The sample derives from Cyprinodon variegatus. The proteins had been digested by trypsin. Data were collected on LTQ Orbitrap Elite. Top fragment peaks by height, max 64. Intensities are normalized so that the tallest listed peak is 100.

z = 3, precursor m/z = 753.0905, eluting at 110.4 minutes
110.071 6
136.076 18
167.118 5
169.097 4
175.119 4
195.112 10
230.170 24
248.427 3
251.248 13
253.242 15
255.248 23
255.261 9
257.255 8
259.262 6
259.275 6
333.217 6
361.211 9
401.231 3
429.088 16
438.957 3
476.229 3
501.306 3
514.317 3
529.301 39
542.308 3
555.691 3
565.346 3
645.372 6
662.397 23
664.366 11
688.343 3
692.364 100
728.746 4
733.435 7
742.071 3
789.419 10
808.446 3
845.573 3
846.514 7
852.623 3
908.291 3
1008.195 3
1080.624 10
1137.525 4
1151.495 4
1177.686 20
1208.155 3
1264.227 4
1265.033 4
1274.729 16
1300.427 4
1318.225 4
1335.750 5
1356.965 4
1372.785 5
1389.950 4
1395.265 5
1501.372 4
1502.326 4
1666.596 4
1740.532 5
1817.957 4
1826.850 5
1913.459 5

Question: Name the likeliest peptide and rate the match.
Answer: [+229.1629]-MPAYPPPPPPHLAPPPPVR
Est. probability: 0.99

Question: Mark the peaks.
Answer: 110.071 is imm H; 136.076 is imm Y; 167.118 is internal PP-28; 169.097 is internal PA; 175.119 is y1; 195.112 is internal PP; 230.170 is cleaved tag; 333.217 is a1; 361.211 is b1; 501.306 is a3; 529.301 is b3; 542.308 is internal PPPHL; 565.346 is y5; 645.372 is y6-17; 662.397 is y6; 664.366 is a4; 692.364 is b4; 733.435 is y7; 789.419 is b5; 846.514 is y8; 1080.624 is y10; 1177.686 is y11; 1274.729 is y12

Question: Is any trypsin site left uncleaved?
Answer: Count: 0.

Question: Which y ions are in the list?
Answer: y1, y5, y6, y7, y8, y10, y11 and y12.

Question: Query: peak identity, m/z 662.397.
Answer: Ion y6 is the peak at m/z 662.397: the last 6 residues (PPPPVR), charge 1+.